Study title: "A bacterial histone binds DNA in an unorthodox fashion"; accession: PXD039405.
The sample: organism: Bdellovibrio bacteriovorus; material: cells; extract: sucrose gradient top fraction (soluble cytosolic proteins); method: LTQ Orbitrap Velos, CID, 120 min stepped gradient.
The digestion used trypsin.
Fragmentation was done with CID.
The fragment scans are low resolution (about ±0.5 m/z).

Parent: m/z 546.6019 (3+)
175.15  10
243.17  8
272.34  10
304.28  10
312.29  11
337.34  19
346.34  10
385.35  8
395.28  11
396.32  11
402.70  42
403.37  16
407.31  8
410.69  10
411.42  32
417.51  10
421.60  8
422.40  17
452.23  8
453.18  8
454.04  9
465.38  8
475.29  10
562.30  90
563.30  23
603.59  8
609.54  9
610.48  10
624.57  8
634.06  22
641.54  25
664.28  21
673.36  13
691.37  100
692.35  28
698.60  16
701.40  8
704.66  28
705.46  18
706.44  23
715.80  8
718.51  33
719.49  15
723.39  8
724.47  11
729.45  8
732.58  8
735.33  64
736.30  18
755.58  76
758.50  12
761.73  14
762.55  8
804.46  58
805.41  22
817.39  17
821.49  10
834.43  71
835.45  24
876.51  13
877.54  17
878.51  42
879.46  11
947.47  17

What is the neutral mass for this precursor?
Evaluating 3 × (m/z − 1.00728) gives 1636.784 Da.

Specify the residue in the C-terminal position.
It is arginine (R).

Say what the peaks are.
691.37 is y5, 562.30 is y4, 755.58 is y12++, 834.43 is b7, 735.33 is b6, 804.46 is y6, 402.70 is y6++, 692.35 is y5 iso1, 835.45 is b7 iso1, 563.30 is y4 iso1, 634.06 is y10++, 805.41 is y6 iso1, 664.28 is b5, 736.30 is b6 iso1, 947.47 is b8, 698.60 is y11++, 673.36 is y5-H2O, 312.29 is y2, 175.15 is y1, 475.29 is y3, 346.34 is y5++, 732.58 is b12++, 452.23 is y7++, 723.39 is b12-H2O++, 243.17 is b2, 465.38 is b8-H2O++

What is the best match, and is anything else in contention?
KNEYEAVLESYHR
Reliability: 0.99

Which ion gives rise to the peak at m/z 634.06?
m/z 634.06 is due to y10++, that is, the last 10 residues (YEAVLESYHR), charge 2+.

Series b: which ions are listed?
b2, b5, b6, b7, b8 and b12.

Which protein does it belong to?
GMP synthase [glutamine-hydrolyzing] (guaA, Q6MLD2, Bdellovibrio bacteriovorus), residues 250 to 262.

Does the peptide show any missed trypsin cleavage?
1 in total, after K1.